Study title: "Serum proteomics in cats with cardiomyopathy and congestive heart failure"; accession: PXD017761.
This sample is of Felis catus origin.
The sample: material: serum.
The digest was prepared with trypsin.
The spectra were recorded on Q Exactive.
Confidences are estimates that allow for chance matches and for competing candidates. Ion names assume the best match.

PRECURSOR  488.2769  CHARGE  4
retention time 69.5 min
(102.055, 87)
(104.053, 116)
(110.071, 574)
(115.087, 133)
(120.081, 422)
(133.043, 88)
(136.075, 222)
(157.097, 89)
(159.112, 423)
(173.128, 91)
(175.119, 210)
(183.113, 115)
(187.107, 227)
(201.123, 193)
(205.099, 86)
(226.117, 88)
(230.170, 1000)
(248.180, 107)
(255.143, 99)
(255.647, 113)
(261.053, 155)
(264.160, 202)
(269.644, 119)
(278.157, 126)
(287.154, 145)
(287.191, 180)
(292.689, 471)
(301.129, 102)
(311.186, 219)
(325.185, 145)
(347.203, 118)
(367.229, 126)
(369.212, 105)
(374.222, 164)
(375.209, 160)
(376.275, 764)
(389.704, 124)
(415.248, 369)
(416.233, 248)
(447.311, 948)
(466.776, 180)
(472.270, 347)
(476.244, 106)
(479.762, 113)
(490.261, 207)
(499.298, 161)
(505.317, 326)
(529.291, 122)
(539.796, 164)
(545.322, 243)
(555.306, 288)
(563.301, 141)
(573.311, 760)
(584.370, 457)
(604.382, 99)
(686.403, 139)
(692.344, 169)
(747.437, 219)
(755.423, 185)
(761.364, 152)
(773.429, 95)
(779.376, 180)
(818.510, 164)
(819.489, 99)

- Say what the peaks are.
  376.275: y1 +K[TMT6plex], 447.311: y2 +A, 584.370: y3 +H, 292.689: y3^2+, 747.437: y4 +Y, 374.222: y4^2+, 490.261: y6^2+ +TM, 539.796: y7^2+ +V, 555.306: y13^3+, 287.191: b1 +[TMT6plex]-G, 415.248: b2 +Q, 472.270: b3 +G, 573.311: b4 +T, 686.403: b5 +L, 773.429: b6 +S, 755.423: b6-H2O, 545.322: a4, 159.112: internal SV-CO, 173.128: internal LS-CO, 183.113: internal LS-H2O, 187.107: internal SV, 201.123: internal LS, 301.129: internal YH, 104.053: imm. M, 110.071: imm. H, 136.075: imm. Y, 230.170: tag ion

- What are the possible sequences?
    [TMT6plex]-GQGTLSVVTMYHAK[TMT6plex] [99%]